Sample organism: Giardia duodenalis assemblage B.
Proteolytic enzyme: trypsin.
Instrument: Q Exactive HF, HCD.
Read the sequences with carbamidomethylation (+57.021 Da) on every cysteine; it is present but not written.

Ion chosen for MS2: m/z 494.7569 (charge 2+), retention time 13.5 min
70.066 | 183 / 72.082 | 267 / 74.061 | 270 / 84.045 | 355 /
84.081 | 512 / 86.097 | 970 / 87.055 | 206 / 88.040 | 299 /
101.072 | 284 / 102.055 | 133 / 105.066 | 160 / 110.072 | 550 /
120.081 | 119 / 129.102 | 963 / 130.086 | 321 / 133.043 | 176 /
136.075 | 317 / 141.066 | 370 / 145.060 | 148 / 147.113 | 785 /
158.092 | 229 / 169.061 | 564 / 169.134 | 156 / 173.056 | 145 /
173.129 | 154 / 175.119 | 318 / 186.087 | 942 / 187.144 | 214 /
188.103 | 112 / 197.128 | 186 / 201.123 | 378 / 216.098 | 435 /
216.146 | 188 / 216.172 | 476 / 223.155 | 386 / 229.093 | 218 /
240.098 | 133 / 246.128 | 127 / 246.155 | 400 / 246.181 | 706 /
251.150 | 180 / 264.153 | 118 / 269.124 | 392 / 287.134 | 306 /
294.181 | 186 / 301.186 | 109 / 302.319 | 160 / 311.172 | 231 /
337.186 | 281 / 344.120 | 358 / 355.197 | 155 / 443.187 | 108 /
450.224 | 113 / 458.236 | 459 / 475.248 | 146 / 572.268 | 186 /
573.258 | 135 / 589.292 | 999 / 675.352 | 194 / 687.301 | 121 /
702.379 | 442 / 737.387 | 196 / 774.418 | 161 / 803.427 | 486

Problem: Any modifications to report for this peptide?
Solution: No, none to report.

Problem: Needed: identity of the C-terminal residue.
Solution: Lysine, K.

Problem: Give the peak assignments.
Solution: 72.082: V immonium | 74.061: T immonium | 84.081: K-NH3 immonium | 86.097: L/I immonium | 87.055: N immonium | 88.040: D immonium | 129.102: y1-H2O | 130.086: y1-NH3 | 147.113: y1 | 158.092: a2 | 169.061: b2-NH3 | 186.087: b2 | 246.181: y2 | 269.124: b3-H2O | 287.134: b3 | 344.120: NND internal | 443.187: NNDV internal | 475.248: y4 | 572.268: y5-NH3 | 589.292: y5 | 702.379: y6 | 803.427: y7

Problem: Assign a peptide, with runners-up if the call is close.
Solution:
  ANTINNDVK, 99%

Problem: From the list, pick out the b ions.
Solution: b2 and b3.

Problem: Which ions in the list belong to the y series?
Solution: y1, y2, y4, y5, y6 and y7.

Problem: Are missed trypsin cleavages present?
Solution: It has none.

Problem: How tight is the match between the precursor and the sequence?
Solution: The theoretical m/z is 494.7565, which gives an error of +0.7 ppm.